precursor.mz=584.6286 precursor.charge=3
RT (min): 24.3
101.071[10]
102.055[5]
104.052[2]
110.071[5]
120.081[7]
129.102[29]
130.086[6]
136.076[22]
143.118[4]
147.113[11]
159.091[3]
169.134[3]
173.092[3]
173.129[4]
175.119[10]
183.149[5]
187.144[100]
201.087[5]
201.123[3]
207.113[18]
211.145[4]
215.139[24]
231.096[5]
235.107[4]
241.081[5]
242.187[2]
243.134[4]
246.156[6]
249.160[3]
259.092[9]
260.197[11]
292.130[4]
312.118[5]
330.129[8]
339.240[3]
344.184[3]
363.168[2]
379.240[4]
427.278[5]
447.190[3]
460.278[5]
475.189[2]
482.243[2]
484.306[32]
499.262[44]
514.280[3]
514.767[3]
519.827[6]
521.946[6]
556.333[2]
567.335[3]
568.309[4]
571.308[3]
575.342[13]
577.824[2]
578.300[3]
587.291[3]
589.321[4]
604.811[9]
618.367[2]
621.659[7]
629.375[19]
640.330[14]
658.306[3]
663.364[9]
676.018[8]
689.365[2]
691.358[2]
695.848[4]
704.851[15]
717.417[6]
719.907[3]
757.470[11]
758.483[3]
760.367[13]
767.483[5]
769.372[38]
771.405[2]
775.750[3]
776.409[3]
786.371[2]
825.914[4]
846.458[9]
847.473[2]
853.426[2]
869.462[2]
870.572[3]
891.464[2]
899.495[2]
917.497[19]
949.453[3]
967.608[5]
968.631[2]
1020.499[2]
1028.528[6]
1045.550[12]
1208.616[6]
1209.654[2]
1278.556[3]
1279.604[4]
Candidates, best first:
- TLEEAYQAEKEAELK, probability 99%
Modified residues: none | Mass error: +0.8 ppm | Share of listed intensity explained: 60% | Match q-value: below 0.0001 | Protein: Band 7 protein (Amuc_0578, B2UPD8) | Residues: 273-287 | Species: Akkermansia muciniphila | Precursor neutral mass: 1750.864 Da | Order taken from the database: A12-E13
Matched peaks: 147.113 [y1]; 260.197 [y2]; 460.278 [y4]; 589.321 [y5]; 717.417 [y6]; 846.458 [y7]; 917.497 [y8]; 1045.550 [y9]; 1208.616 [y10]; 604.811 [y10++]; 640.330 [y11++]; 704.851 [y12++]; 769.372 [y13++]; 825.914 [y14++]; 215.139 [b2]; 344.184 [b3]; 129.102 [y1-H2O]; 130.086 [y1-NH3]; 242.187 [y2-H2O]; 571.308 [y5-H2O]; 1028.528 [y9-NH3]; 514.280 [y9-H2O++]; 514.767 [y9-NH3++]; 695.848 [y12-H2O++]; 760.367 [y13-H2O++]; 187.144 [a2]; 173.092 [EA-CO internal]; 201.087 [EA internal]; 207.113 [AY-CO internal]; 231.096 [EE-CO internal]; 235.107 [AY internal]; 241.081 [EE-H2O internal]; 243.134 [LE internal]; 259.092 [EE internal]; 292.130 [YQ internal]; 312.118 [EEA-H2O internal]; 330.129 [EEA internal]; 363.168 [AYQ internal]; 101.071 [imm(Q)]; 102.055 [imm(E)]; 136.076 [imm(Y)]

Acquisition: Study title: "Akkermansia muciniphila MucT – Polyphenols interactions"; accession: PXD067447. The sample material stems from Akkermansia muciniphila ATCC BAA-835. Experimental condition: strain: MucT (ATCC BAA-835); material: cells; medium: basal medium; treatment: vehicle control; time: 12 h. The protease here was trypsin. Instrument and fragmentation method: Orbitrap Exploris 480, HCD.